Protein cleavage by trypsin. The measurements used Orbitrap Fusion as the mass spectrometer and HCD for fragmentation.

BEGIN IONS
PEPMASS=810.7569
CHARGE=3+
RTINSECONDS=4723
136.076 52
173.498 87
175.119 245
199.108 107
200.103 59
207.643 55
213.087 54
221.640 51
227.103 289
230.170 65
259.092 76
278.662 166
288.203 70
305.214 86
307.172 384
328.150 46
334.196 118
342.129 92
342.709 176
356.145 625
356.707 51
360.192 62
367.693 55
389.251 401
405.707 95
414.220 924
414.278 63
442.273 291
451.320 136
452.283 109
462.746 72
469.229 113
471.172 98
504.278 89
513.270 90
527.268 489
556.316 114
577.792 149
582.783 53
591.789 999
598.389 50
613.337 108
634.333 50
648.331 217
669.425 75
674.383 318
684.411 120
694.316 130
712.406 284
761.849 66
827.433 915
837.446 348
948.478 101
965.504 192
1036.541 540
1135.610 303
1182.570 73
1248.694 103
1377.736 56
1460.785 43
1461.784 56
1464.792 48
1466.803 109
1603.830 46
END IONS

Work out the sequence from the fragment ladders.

The precursor at m/z 810.7569, charge 3+, has a neutral mass of 2429.249 Da.

y ions: C-terminus first, starting mass water plus a proton (19.018):
y1 175.119: +156.101 = R
y2 288.203: +113.084 = L/I
y3 389.251: +101.048 = T
y4 504.278: +115.027 = D
y6 674.383: +170.105 = possibly A + V, or G + L/I
y7 837.446: +163.063 = Y
y8 965.504: +128.058 = Q
y9 1036.541: +71.037 = A
y10 1135.610: +99.069 = V
y11 1248.694: +113.084 = L/I
y12 1377.736: +129.042 = E
y14 1603.830: +226.094 = possibly E + P
From: last y ion; to: whole peptide (MH+); difference: 826.43 = a gap of unknown composition

Take a proton (1.007) as the start and read the b series from the N-terminus:
b1 442.273: +441.266 = H with the terminal +304.21
b2 556.316: +114.043 = N
b3 613.337: +57.021 = G
b4 712.406: +99.069 = V
b5 827.433: +115.027 = D
b 1182.570: +355.137 = a gap of unknown composition

Reading, N- to C-terminus: (tmtpro)-HNGVD(226.094 Da)ELVAQY(170.105 Da)DTLR (unresolved stretches are given as masses). I and L are not distinguished.

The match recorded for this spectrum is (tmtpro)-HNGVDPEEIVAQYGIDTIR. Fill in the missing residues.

PE weighs 226.095, for the gap of 226.094.
GI weighs 170.106, for the gap of 170.105.
Calculated mass 2429.251 Da; observed 2429.249 Da.

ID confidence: 0.99
Peaks accounted for: 175.12 = y1 | 288.20 = y2 | 389.25 = y3 | 504.28 = y4 | 674.38 = y6 | 837.45 = y7 | 965.50 = y8 | 1036.54 = y9 | 1135.61 = y10 | 1248.69 = y11 | 1377.74 = y12 | 1603.83 = y14 | 442.27 = b1 | 221.64 = b1++ | 556.32 = b2 | 278.66 = b2++ | 613.34 = b3 | 307.17 = b3++ | 712.41 = b4 | 356.71 = b4++ | 827.43 = b5 | 414.22 = b5++ | 462.75 = b6++ | 527.27 = b7++ | 1182.57 = b8 | 591.79 = b8++ | 648.33 = b9++ | 948.48 = y8-NH3 | 405.71 = b5-NH3++ | 582.78 = b8-H2O++ | 414.28 = a1 | 684.41 = a4 | 199.11 = int(PE-CO) | 200.10 = int(AQ) | 213.09 = int(DP) | 227.10 = int(PE) | 259.09 = int(EE) | 342.13 = int(DPE) | 356.15 = int(PEE) | 469.23 = int(PEEI) | 471.17 = int(DPEE) | 136.08 = Y immonium | 305.21 = cleaved tag